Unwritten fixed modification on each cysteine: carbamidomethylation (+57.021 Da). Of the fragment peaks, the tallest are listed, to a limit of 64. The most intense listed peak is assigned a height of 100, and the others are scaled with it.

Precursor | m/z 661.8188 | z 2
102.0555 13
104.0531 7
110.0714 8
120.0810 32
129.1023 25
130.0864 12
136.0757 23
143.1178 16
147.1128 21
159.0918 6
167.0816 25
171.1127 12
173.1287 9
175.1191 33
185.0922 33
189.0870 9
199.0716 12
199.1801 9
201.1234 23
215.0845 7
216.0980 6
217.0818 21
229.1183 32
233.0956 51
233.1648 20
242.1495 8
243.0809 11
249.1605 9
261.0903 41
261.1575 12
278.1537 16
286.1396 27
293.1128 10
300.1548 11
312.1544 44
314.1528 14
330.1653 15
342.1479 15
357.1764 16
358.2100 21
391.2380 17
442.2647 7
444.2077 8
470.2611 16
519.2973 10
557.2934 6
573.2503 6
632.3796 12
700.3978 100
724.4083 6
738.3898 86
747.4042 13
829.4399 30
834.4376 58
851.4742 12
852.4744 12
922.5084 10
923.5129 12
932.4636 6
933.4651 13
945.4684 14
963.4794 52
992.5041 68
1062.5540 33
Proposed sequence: EMVESDLQLMK, 99%
PTMs: none | Calculated monoisotopic mass: 1321.6258 Da | Mass error: -2.1 ppm | Backbone bonds with an ion: 9 of 10 | Protein match: GDP-mannose 4,6-dehydratase (NEMVEDRAFT_v1g248392, A7T0R9) | Neutral mass: 1321.623 Da | Order not shown by the fragments: E1-M2
Peak assignments:
mz,ion
102.0555,a1
104.0531,imm(M)
129.1023,y1-H2O
130.0864,y1-NH3
147.1128,y1
233.0956,a2
243.0809,b2-H2O
261.0903,b2
278.1537,y2
342.1479,b3-H2O
357.1764,int(DLQ)
391.2380,y3
444.2077,int(SDLQ)
470.2611,int(DLQL)
519.2973,y4
632.3796,y5
747.4042,y6
834.4376,y7
945.4684,y8-H2O
963.4794,y8
1062.5540,y9

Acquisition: The sample was obtained from Nematostella vectensis. The digestion used trypsin. Note that the instrument was Q Exactive. Processing: isotope clusters collapsed and converted to charge 1; other peaks left as measured.